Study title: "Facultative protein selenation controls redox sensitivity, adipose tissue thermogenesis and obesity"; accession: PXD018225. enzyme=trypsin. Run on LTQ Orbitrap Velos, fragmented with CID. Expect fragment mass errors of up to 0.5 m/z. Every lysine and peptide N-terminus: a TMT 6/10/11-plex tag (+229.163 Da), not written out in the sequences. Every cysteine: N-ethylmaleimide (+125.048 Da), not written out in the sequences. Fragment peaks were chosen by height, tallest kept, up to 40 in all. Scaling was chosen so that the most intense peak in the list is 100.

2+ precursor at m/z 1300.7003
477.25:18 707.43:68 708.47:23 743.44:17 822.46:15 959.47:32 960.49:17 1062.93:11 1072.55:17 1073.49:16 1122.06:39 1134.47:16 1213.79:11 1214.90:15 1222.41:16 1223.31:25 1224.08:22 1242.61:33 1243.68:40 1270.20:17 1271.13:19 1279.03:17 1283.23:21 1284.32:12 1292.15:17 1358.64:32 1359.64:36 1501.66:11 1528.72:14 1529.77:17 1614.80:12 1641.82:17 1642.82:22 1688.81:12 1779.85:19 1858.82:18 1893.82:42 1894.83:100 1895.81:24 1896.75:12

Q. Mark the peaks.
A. y2 +TK 477.25 | y4 +TE 707.43 | y5 +D 822.46 | y6 +H 959.47 | y7 +I 1072.55 | y9 +GI 1242.61 | y18++ 1122.06 | b4 743.44 | b10 1358.64 | b12 +GI 1528.72 | b13 +I 1641.82 | b15 +HD 1893.82 | y4 M+1 708.47 | y6 M+1 960.49 | b13 M+1 1642.82

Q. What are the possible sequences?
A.
1. ERVEAVNMAEGIIHDTETK, probability 0.99

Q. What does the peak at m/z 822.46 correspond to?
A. m/z 822.46 is labelled y5, which refers to the last 5 residues (DTETK), charge 1+.